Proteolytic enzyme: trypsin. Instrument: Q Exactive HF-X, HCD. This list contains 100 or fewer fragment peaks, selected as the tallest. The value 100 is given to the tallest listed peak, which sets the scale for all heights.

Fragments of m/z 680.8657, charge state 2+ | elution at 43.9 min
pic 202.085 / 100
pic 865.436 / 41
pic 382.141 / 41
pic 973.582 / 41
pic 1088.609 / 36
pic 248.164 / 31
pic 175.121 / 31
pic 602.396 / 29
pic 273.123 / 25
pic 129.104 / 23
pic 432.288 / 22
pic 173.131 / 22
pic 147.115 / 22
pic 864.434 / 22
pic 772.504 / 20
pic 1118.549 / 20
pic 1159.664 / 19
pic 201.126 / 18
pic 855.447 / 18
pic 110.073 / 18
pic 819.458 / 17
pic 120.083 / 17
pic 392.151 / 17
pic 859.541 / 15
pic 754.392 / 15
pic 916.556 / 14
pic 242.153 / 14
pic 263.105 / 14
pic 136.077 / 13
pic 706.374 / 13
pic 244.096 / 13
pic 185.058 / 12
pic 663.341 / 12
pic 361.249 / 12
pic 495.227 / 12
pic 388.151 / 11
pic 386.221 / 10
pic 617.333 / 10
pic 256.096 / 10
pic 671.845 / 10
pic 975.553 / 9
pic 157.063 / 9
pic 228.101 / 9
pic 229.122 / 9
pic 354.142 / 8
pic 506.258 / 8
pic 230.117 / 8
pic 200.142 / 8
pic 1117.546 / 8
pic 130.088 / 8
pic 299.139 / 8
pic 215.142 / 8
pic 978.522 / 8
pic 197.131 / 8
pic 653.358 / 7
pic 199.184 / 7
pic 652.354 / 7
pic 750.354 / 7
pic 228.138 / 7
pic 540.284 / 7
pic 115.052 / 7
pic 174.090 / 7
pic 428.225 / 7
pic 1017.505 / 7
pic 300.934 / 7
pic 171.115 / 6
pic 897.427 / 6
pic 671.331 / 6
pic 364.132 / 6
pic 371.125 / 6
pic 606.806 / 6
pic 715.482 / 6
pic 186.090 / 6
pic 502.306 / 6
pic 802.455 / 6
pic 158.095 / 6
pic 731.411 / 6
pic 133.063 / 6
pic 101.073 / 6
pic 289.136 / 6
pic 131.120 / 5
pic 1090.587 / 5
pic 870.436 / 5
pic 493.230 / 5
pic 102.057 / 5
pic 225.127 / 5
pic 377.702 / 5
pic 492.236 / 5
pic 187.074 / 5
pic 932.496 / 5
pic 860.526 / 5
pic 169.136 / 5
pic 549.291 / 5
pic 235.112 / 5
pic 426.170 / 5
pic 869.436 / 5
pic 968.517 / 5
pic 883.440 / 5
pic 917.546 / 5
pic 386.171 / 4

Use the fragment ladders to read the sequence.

Precursor m/z 680.8657 at 2+ works out to 1359.717 Da neutral mass.

y series read C-terminus first; origin at water plus a proton (19.018):
y1 147.115: +128.097 = K
y2 248.164: +101.049 = T
y3 361.249: +113.085 = L/I
y4 432.288: +71.039 = A
y6 602.396: +170.108 = a mass that would fit A + V, or G + L/I
y7 715.482: +113.086 = L/I
y8 772.504: +57.022 = G
y9 859.541: +87.037 = S
y10 916.556: +57.015 = G
y11 973.582: +57.026 = G
y12 1088.609: +115.027 = D
Delta (MH+ - last y): 272.12 = a gap, left open

From a start of one proton (1.007), the b ions read from the N-terminal end:
b2 202.085: +201.078 = a mass that would fit N + S
b3 273.123: +71.038 = A
b4 388.151: +115.028 = D

These steps get as far as <201.078>ADGGSGL<170.108>ALTK, leaving the gaps open. Mass does not tell L from I, so L stands for either.

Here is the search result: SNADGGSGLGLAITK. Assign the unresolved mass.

201.078 Da is SN, whose residues add up to 201.075.
170.108 Da is GL, whose residues add up to 170.106.
Peptide mass: 1359.699 Da (calculated).

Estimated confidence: 0.99
Interpreted peaks: y1-H2O = 129.104 | y1-NH3 = 130.088 | y1 = 147.115 | a2 = 174.090 | b2-NH3 = 185.058 | b2 = 202.085 | int(GLG) = 228.138 | int(GLA) = 242.153 | int(ADG) = 244.096 | y2 = 248.164 | b3-NH3 = 256.096 | b3 = 273.123 | y3 = 361.249 | b4-NH3 = 371.125 | b4 = 388.151 | y4 = 432.288 | y6 = 602.396 | y7 = 715.482 | y8 = 772.504 | y9 = 859.541 | y10 = 916.556 | y11 = 973.582 | y12 = 1088.609
Likely co-fragmented peptide: FDELTHDLVDR, 2+, precursor 680.34. Ions: y1 = 175.121 | b2 = 263.105 | b3 = 392.151 | y4 = 502.306 | y5 = 617.333 | y6 = 754.392 | y7 = 855.447